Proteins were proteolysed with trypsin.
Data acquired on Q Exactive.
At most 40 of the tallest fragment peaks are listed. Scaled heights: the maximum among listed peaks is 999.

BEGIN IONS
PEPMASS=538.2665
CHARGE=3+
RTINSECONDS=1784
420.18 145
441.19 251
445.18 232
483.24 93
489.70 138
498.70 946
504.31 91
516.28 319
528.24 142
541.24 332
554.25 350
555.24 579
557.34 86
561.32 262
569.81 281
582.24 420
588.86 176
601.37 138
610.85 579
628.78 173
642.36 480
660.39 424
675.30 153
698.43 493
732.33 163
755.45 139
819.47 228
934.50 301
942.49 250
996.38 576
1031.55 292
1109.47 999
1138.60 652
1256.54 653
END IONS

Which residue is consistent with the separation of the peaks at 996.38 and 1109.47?
The gap amounts to 113.09; the matching residue is leucine or isoleucine (L/I) at residue mass 113.08.

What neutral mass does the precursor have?
The m/z less the proton mass (1.00728), all multiplied by 3, is 1611.778 Da.

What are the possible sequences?
GSHYHPDSDLFLPK, probability 0.99

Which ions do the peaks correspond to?
b9^2	498.70
y9^2	516.28
PDSDL internal	528.24
a5	554.25
b10^2	555.24
b5	582.24
b11^2	628.78
PDSDLF internal	675.30
y7	819.47
y8	934.50
b9	996.38
y9	1031.55
b10	1109.47
b11	1256.54

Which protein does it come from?
sn-2 acyl-lipid omega-3 desaturase (ferredoxin), chloroplastic (FAD7, P46310), residues 257 to 270; it is shared, with other genes numbering 8.

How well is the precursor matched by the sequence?
The calculated m/z comes out at 538.2633, for an error of +5.9 ppm.